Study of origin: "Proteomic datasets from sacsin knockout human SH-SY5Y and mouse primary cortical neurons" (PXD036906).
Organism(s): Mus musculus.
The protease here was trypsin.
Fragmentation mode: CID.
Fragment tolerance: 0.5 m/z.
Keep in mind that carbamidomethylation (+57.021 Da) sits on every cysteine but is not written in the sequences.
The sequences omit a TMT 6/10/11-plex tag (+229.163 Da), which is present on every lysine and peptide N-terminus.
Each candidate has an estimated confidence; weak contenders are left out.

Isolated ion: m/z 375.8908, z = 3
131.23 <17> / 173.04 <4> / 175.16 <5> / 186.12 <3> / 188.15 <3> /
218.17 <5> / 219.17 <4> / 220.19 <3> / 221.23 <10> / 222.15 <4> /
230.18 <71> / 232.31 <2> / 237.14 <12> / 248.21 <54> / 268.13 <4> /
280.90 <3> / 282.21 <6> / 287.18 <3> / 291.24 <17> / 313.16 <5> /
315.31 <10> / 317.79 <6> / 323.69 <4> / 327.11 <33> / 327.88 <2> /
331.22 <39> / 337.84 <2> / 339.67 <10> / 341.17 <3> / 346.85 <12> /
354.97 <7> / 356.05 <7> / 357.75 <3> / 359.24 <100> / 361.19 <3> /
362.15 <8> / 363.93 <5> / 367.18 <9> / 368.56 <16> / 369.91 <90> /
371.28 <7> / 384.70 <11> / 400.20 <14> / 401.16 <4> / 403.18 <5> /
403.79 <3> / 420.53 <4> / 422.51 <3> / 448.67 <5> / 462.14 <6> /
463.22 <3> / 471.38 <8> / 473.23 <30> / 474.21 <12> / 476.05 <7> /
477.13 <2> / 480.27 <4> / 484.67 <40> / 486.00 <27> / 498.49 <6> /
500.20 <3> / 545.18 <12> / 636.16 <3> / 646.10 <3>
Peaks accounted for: y1 175.16; y3 403.18; y5 545.18; b1 367.18; b2 480.27; b3++ 291.24; b4++ 327.11; b5++ 362.15; precursor-H2O+++ 369.91
Top hit: HLTAALDR
Estimated confidence: high, 90%
PTMs: only the fixed ones
Elemental formula: C46[13C]4H85N14[15N]O14
Calculated mass: 1124.6505 Da
Precursor error: +0.1 ppm
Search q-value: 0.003
Neutral mass: 1124.651 Da
Order not shown by the fragments: L6-D7